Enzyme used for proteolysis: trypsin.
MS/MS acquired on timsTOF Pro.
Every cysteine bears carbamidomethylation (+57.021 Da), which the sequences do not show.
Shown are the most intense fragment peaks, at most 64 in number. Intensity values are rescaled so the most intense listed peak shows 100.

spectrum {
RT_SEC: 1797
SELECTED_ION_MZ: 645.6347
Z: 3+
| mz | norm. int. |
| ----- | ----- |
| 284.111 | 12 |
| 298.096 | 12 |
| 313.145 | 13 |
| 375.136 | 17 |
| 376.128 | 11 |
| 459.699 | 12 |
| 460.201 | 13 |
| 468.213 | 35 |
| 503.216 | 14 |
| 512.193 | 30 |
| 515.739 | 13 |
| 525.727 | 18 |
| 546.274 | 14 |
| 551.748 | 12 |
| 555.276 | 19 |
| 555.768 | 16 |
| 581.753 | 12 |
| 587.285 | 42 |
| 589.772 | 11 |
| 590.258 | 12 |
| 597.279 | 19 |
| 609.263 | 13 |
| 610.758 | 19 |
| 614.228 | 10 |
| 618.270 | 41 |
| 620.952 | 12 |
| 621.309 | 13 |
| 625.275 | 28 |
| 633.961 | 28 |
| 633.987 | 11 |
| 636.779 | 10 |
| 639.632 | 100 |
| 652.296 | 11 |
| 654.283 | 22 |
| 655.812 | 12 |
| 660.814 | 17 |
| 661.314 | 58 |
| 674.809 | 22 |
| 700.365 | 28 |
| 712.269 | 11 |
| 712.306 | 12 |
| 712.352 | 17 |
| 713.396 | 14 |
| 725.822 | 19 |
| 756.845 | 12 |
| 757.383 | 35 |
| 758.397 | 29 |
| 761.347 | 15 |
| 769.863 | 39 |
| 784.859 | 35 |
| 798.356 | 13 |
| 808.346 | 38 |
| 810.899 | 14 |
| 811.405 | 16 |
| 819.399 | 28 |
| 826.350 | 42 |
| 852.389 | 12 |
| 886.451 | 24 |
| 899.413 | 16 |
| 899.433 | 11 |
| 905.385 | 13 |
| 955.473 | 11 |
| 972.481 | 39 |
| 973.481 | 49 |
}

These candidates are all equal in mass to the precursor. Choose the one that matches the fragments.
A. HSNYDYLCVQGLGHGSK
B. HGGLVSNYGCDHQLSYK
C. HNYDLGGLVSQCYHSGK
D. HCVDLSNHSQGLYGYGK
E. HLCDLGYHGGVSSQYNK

Answer: D
Matched ions (b and y): 2 for A, 2 for B, 1 for C, 20 for D and 1 for E.

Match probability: 0.99
Annotation: y5 (587.285), y6 (700.365), y7 (757.383), y9 (972.481), y10++ (555.276), y12++ (655.812), y13++ (712.352), y14++ (769.863), y15++ (819.399), y16++ (899.413), b2 (298.096), b4 (512.193), b5 (625.275), b5++ (313.145), b6 (712.306), b7 (826.350), b9++ (525.727), b11++ (618.270), b12++ (674.809), b14++ (784.859), y10-H2O++ (546.274), y14-NH3++ (761.347), y15-NH3++ (810.899), b7-H2O (808.346), b11-H2O++ (609.263), a5 (597.279), a7 (798.356), precursor-H2O+++ (639.632), internal-CVD (375.136), y15-NH3++ M+1 (811.405)